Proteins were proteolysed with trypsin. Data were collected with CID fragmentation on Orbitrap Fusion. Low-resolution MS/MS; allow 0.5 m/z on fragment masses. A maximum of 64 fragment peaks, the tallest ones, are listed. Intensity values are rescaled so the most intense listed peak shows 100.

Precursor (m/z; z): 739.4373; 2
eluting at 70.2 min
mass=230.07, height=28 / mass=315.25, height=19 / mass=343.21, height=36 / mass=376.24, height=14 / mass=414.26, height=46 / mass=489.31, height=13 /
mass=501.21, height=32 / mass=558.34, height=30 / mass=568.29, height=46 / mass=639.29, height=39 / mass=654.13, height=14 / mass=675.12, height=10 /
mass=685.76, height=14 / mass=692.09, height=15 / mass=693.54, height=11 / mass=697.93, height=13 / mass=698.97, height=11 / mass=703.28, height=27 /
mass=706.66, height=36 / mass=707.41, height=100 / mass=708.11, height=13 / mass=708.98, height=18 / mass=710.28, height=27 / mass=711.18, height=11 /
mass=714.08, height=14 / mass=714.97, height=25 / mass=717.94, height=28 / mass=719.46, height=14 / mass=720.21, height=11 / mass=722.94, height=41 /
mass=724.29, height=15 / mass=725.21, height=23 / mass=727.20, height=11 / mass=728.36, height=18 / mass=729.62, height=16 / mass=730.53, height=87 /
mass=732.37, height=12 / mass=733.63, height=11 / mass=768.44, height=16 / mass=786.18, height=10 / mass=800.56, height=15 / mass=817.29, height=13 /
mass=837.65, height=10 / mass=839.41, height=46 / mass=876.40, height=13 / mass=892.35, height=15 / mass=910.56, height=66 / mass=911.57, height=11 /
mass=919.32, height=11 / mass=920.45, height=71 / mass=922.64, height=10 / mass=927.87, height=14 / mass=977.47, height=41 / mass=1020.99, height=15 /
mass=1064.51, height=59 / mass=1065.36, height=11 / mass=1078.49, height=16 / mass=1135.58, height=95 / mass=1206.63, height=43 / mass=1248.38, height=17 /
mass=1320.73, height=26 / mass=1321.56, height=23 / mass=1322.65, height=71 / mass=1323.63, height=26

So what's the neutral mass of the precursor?
1476.860 Da, obtained as 2 × (m/z − 1.00728).

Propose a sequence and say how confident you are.
- (+229.16)-LASGPLAAPAQPR	99%

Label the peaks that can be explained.
568.29: y5
639.29: y6
710.28: y7
920.45: y9
977.47: y10
489.31: y10++
1064.51: y11
1135.58: y12
343.21: b1
414.26: b2
501.21: b3
558.34: b4
768.44: b6
839.41: b7
910.56: b8
1078.49: b10
1206.63: b11
315.25: a1
730.53: precursor-H2O++
711.18: y7 M+1
911.57: b8 M+1
1065.36: y11 M+1

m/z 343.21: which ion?
The ion at m/z 343.21 is b1, corresponding to the first residue (L), charge 1+.

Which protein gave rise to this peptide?
Rho guanine nucleotide exchange factor 17 (ARHGEF17, Q96PE2), residues 61 to 73.

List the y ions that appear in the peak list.
y5, y6, y7, y9, y10, y11 and y12.

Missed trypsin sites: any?
No site was missed.